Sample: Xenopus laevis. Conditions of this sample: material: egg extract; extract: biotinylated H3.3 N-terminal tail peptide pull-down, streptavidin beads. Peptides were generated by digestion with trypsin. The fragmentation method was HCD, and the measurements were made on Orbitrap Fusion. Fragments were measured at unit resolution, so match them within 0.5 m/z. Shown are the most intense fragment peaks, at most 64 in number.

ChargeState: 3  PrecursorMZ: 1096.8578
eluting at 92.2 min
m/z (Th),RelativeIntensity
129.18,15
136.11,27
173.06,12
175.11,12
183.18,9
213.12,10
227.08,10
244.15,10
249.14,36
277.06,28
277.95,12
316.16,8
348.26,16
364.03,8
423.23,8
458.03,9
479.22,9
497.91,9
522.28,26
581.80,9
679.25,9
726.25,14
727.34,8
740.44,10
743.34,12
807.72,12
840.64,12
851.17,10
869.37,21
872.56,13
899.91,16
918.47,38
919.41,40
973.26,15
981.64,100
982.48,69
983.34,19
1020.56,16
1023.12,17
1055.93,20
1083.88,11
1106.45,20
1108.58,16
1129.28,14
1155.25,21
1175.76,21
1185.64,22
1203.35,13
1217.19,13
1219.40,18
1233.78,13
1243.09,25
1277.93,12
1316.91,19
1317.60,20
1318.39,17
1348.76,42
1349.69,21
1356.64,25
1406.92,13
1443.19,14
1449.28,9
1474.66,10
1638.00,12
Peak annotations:
175.11 y1
423.23 y3
522.28 y4
918.47 y8
1106.45 y10
1356.64 y12
840.64 y15 2+
869.37 y16 2+
981.64 y19 2+
1185.64 y22 2+
1243.09 y23 2+
1348.76 y25 2+
899.91 y25 3+
1406.92 y26 2+
277.06 b2
348.26 b3
919.41 b8
1317.60 b25-H2O 2+
249.14 a2
136.11 Y immonium
Hits: {"IYAEDPDN[Deamidated]NFM[Oxidation]PGAGPLLHLSTPPSDVFTR": "80%", "IYAEDPDNN[Deamidated]FM[Oxidation]PGAGPLLHLSTPPSDVFTR": "5%"}
These differ only in where the modification sits.
Neutral mass: 3287.552 Da